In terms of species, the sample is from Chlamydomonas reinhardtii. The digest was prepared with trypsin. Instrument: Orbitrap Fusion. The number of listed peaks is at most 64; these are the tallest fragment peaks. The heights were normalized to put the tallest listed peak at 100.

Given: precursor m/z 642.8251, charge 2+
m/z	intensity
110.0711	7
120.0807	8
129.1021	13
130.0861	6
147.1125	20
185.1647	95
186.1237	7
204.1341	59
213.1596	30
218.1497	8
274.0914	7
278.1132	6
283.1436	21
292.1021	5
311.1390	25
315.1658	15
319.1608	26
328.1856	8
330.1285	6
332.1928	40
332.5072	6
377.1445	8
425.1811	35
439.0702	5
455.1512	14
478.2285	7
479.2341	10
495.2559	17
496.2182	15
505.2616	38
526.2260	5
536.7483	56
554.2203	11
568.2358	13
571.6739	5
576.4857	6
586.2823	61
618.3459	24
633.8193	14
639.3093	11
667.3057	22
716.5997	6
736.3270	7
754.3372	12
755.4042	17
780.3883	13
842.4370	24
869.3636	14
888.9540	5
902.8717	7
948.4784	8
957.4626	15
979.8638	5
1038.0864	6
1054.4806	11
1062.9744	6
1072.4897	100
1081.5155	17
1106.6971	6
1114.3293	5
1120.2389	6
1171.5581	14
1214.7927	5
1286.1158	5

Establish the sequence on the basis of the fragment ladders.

With a charge of 2+, the precursor at m/z 642.8251 amounts to 1283.636 Da as a neutral molecule.

y series | from C-terminus | start H2O + H+ (19.018):
y1 147.1125: +128.0947 = K
y2 204.1341: +57.0216 = G
y3 319.1608: +115.0267 = D
y5 505.2616: +186.1008 = a gap (could be S + V, in either order)
y6 618.3459: +113.0843 = L/I
y7 755.4042: +137.0583 = H
y8 842.4370: +87.0328 = S
y9 957.4626: +115.0256 = D
y10 1072.4897: +115.0271 = D
y11 1171.5581: +99.0684 = V
Subtract the last y ion from the whole peptide (MH+): 113.08 = L/I

b ions read from the N-terminal end; the starting point is a proton (1.007):
b2 213.1596: +212.1523 = a gap (could be L/I + V, in either order)
b3 328.1856: +115.0260 = D
b? 667.3057: +339.1201 = a gap of unknown composition
b? 780.3883: +113.0826 = L/I
b? 1081.5155: +301.1272 = a gap of unknown composition
From the last b ion to the whole peptide (MH+ - H2O): 185.12 = a gap (could be G + K, in either order)

That gives LVDDSHL[gap 186.1008]DGK; these steps do not settle the rest. Any L could be I.

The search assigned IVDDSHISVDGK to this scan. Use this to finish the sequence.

- SV: calculated 186.100, observed 186.1008
The whole peptide comes to 1283.636 Da, against 1283.636 measured.

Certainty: 0.99
Annotated peaks:
mz,ion
110.0711,imm H
129.1021,y1-H2O
130.0861,y1-NH3
147.1125,y1
185.1647,a2
186.1237,y2-H2O
204.1341,y2
213.1596,b2
319.1608,y3
328.1856,b3
330.1285,int(VDD)
455.1512,int(DDSH)
479.2341,y9^2
505.2616,y5
536.7483,y10^2
586.2823,y11^2
618.3459,y6
633.8193,parent-H2O^2
639.3093,a6
667.3057,b6
755.4042,y7
780.3883,b7
842.4370,y8
948.4784,b9-H2O
957.4626,y9
1054.4806,y10-H2O
1072.4897,y10
1081.5155,b10
1171.5581,y11